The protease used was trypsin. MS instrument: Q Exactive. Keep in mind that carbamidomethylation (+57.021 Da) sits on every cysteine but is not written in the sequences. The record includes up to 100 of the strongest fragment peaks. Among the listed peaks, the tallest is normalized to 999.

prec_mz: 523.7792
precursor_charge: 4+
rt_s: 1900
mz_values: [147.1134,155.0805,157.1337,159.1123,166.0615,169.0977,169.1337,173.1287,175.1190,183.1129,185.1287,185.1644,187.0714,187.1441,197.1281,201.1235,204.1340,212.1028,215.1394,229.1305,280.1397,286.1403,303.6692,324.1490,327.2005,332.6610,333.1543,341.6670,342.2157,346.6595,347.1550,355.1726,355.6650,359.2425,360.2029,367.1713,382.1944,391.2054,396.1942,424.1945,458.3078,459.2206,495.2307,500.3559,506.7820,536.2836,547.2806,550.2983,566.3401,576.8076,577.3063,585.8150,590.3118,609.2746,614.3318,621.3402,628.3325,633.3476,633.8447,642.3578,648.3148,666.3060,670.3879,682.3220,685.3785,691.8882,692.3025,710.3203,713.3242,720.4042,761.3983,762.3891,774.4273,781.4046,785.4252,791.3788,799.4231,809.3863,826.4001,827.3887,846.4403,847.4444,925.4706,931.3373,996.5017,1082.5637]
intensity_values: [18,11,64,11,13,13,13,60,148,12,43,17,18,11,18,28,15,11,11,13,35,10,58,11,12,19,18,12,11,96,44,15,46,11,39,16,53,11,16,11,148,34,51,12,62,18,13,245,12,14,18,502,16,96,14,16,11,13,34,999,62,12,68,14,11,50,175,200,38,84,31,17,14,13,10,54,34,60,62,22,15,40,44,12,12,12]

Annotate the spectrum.
- y1, 175.1190
- y3, 359.2425
- y4, 458.3078
- y6, 670.3879
- y7, 799.4231
- y9++, 506.7820
- y10++, 550.2983
- y11++, 585.8150
- y12++, 642.3578
- y13++, 691.8882
- b3, 280.1397
- b4, 367.1713
- b5, 424.1945
- b6, 495.2307
- b7, 609.2746
- b8, 710.3203
- b8++, 355.6650
- b9, 809.3863
- y2-NH3, 229.1305
- y3-NH3, 342.2157
- y10-NH3, 1082.5637
- y11-H2O++, 576.8076
- y11-NH3++, 577.3063
- y12-H2O++, 633.3476
- y12-NH3++, 633.8447
- b8-H2O, 692.3025
- b8-H2O++, 346.6595
- b8-NH3++, 347.1550
- b9-H2O, 791.3788
- b9-H2O++, 396.1942
- a8, 682.3220
- internal IA-CO, 157.1337
- internal TV-CO, 173.1287
- internal TV-H2O, 183.1129
- internal IA, 185.1287
- internal TV, 201.1235

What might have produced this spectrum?
AAHSGANTVIASGREPDVLAR (confidence 0.99)

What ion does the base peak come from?
m/z 642.3578 is assigned as y12++, that is, the last 12 residues (IASGREPDVLAR), charge 2+.

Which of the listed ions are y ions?
y1, y3, y4, y6, y7, y9, y10, y11, y12 and y13.

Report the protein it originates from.
Glutamate 5-kinase (proB, A0AA40RA99, Burkholderia ubonensis), residues 228 to 248.

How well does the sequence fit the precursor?
The calculated m/z is 523.7778, so the error is +2.7 ppm.